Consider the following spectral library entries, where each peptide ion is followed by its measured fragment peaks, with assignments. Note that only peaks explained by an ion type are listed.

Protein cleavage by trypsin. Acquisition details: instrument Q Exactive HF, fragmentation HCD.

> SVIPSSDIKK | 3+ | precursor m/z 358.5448
[
129.1021[636] y1-H2O+
130.0861[187] y1-NH3+
147.1127[228] y1+
159.1126[999] a2+
187.1078[259] b2+
275.2091[50] y2+
290.1003[38] internal SSD
387.1525[98] internal PSSD
388.2900[44] y3+
677.3827[116] y6+
774.4347[47] y7+
]
Conf.: very high, 99%